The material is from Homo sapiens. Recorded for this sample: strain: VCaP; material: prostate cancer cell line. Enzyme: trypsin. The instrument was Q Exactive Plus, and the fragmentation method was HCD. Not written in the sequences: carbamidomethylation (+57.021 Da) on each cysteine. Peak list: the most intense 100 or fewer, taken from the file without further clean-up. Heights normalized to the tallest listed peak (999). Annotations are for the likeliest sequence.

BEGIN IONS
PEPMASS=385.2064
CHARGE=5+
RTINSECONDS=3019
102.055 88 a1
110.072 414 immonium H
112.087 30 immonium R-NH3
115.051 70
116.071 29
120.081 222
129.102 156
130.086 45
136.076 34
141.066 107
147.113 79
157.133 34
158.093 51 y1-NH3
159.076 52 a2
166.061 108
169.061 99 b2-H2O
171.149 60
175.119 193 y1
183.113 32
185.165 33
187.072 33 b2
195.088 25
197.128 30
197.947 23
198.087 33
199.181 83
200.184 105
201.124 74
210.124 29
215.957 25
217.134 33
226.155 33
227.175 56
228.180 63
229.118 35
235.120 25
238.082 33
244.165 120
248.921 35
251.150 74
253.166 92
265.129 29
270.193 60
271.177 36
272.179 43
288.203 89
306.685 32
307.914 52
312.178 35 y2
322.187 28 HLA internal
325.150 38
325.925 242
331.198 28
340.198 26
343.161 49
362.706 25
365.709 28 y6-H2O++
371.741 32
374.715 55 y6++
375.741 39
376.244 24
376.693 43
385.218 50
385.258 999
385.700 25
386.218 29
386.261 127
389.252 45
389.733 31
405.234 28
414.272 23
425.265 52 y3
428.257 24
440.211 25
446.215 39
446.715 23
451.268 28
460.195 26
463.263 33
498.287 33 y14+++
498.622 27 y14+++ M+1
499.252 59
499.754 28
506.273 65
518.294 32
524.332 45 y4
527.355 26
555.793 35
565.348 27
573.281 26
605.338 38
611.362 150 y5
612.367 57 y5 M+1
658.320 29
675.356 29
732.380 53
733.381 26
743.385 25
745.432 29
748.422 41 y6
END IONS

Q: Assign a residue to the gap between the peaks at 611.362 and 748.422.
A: Peak-to-peak difference 137.060; matches histidine (H), residue mass 137.059.

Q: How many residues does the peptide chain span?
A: Length: 19 residues.

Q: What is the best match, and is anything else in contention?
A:
1. EGGGEGGPHLAVLHSVLHR: firm, 99%

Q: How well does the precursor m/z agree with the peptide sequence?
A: The expected m/z is 385.2056, making the error +2.0 ppm.

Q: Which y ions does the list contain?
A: y1, y2, y3, y4, y5, y6 and y14.

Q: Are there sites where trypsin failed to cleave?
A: The peptide contains none.